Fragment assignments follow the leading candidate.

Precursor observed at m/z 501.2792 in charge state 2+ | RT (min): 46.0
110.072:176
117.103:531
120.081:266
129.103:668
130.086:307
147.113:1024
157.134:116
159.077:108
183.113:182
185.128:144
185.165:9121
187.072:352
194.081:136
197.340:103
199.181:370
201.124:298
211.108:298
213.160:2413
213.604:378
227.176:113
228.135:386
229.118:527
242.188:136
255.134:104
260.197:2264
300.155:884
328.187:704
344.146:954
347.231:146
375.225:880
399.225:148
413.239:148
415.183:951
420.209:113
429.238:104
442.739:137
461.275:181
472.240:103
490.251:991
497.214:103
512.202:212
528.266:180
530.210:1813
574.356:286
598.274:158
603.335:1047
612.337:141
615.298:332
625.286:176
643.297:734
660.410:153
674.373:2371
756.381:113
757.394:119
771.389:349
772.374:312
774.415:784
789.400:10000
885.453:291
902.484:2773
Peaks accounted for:
147.11 → y1
260.20 → y2
375.23 → y3
490.25 → y4
603.34 → y5
674.37 → y6
789.40 → y7
902.48 → y8
213.16 → b2
328.19 → b3
399.23 → b4
129.10 → y1-H2O
130.09 → y1-NH3
242.19 → y2-H2O
472.24 → y4-H2O
771.39 → y7-H2O
772.37 → y7-NH3
885.45 → y8-NH3
442.74 → y8-H2O^2
185.17 → a2
157.13 → internal-AL-CO
159.08 → internal-DA-CO
185.13 → internal-AL
187.07 → internal-DA
201.12 → internal-LD-CO
229.12 → internal-LD
300.16 → internal-LDA
344.15 → internal-LDD
413.24 → internal-LDAL
415.18 → internal-DALD
Candidate sequences:
1. VLDALDDIK 0.99
Elemental formula: C44H76N10O16; Calculated monoisotopic mass: 1000.5441 Da; Source protein: Carbonic anhydrase (cahz, Q92051); Taxon: Danio rerio; Measured neutral mass: 1000.544 Da; Order not fixed by the main ion series: none

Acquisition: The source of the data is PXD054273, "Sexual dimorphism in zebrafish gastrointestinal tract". organism=Danio rerio. Label-free proteomics of the zebrafish gastrointestinal tract to identify proteins underlying sexual dimorphism in digestion, absorption and drug metabolism. Recorded for this sample: material: gastrointestinal tract. The digesting enzyme was trypsin. Fragmentation by HCD; spectra measured on Q Exactive HF.